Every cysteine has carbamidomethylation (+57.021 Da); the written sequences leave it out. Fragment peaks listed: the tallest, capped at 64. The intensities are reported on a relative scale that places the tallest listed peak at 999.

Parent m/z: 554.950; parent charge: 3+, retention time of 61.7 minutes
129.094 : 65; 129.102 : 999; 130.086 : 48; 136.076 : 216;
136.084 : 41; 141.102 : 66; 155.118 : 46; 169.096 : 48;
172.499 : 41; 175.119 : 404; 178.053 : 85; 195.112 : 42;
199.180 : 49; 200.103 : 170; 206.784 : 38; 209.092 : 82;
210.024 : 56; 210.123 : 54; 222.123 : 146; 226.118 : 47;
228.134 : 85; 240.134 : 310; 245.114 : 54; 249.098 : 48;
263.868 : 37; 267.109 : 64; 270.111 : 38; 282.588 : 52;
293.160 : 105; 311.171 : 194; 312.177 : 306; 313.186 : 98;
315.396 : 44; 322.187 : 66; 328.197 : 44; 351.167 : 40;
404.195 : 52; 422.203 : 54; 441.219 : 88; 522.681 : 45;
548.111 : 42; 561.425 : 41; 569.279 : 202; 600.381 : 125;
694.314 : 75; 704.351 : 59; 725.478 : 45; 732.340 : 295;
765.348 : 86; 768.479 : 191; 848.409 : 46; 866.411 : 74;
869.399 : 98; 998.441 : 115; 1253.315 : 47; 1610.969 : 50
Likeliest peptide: [Gln->pyro-Glu]-QKAQLLEHYQEHR
How sure: 0.99
Mods: cyclisation to pyroglutamate on the N-terminus; Theoretical neutral mass: 1661.8274 Da; Explained intensity: 48%; Bonds covered: 9 of 12; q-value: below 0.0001; Protein: 2-oxoisovalerate dehydrogenase subunit alpha (LtaPh_2116300, A0A640KG17); Residues: 459-471; Taxon: Leishmania tarentolae; Neutral mass: 1661.828 Da; Stretches of unproven order: Q1-K2, Q4-L6
Peak annotations: 175.12 -> y1, 240.13 -> b2, 312.18 -> y2, 732.34 -> y5, 136.08 -> Imm-Y, 569.28 -> y4, 311.17 -> b3, 200.10 -> internal AQ, 222.12 -> b2-18, 998.44 -> y7, 293.16 -> b3-18, 869.40 -> y6, 313.19 -> internal AQL, 441.22 -> y3, 267.11 -> internal EH, 422.20 -> b4-17, 249.10 -> internal EH-18, 328.20 -> internal KAQ

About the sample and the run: Species listed for the study: Leishmania tarentolae and Trypanosoma cruzi cruzi. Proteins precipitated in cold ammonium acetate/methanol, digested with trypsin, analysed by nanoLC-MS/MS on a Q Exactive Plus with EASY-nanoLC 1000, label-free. The proteins were cleaved with trypsin. Note that fragmentation was by HCD.